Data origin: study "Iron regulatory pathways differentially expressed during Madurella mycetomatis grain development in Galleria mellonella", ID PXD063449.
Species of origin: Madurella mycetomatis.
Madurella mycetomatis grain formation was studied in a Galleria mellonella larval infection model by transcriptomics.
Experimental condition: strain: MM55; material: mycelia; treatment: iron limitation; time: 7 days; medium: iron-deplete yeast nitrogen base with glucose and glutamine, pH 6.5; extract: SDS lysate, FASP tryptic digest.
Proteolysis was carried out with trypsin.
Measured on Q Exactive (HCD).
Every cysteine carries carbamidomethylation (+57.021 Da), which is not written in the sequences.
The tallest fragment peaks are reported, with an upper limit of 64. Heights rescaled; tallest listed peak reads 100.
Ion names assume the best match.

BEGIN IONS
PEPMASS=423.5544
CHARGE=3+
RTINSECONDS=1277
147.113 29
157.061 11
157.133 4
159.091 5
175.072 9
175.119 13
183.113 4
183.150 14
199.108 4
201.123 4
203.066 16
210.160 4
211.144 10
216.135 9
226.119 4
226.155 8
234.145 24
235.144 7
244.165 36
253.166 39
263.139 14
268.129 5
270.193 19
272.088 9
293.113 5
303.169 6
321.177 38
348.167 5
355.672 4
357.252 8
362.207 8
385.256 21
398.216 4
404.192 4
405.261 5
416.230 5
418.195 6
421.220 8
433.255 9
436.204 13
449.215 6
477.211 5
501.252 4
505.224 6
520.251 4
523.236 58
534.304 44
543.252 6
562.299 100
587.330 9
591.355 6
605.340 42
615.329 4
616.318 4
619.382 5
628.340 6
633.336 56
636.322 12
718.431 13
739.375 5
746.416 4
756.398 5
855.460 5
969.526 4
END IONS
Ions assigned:
147.113,y1 +K
234.145,y2 +S
321.177,y3 +S
436.204,y4 +D
523.236,y5 +S
636.322,y6 +L
270.193,b2 +IR
433.255,b3 +Y
562.299,b4 +E
633.336,b5 +A
746.416,b6 +L
216.135,y2-H2O
303.169,y3-H2O
418.195,y4-H2O
505.224,y5-H2O
253.166,b2-NH3
416.230,b3-NH3
615.329,b5-H2O
405.261,a3
534.304,a4
605.340,a5
157.061,int(SS-H2O)
175.072,int(SS)
183.113,int(LS-H2O)
201.123,int(LS)
203.066,int(SD)
293.113,int(YE)
449.215,int(RYE)
520.251,int(RYEA)
Peptide: IRYEALSDSSK 99%
Modifications: none; Calculated mass: 1267.6408 Da; Precursor error: +0.4 ppm; Share of listed intensity explained: 68%; Bonds covered: 9 of 10; Protein match: Heat shock protein 90 (MMYC01_207924, A0A175VT02); Location: 44-54; Order taken from the database: I1-R2